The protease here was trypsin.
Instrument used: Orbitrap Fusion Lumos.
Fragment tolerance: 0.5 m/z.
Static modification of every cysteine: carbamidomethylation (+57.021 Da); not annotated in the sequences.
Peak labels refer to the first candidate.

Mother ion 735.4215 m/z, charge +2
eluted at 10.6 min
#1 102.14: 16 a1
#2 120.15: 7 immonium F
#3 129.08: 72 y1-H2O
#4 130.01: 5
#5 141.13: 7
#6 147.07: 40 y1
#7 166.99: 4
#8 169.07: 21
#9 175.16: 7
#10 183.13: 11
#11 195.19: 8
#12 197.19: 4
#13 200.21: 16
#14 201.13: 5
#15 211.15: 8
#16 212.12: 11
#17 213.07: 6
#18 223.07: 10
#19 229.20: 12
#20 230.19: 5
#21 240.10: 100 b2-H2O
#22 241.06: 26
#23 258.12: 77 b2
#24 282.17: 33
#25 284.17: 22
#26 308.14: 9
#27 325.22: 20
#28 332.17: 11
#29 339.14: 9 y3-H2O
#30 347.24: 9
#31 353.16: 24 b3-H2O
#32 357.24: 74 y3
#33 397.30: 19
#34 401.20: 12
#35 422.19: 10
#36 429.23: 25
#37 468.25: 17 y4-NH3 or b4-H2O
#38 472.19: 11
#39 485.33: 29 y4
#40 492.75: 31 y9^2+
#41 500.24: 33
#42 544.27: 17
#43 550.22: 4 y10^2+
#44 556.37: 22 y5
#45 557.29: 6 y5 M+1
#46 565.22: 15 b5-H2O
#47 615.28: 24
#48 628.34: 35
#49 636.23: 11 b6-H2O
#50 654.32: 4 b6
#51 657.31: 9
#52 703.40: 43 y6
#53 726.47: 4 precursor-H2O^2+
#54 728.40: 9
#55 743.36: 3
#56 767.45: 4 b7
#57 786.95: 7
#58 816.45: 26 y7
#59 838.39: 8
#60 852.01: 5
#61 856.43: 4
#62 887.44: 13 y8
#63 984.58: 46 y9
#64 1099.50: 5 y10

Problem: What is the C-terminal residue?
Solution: That is lysine (K).

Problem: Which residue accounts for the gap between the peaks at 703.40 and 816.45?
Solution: It works out to 113.05, which fits leucine or isoleucine (L/I) (residue mass 113.08).

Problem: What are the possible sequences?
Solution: EQIDPALFAKPLK
Reliability: 99%
Other contenders: nothing close

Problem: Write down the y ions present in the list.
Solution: y1, y3, y4, y5, y6, y7, y8, y9 and y10.

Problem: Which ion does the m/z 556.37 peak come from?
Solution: The ion observed at m/z 556.37 is y5. It represents the last 5 residues (AKPLK), charge 1+.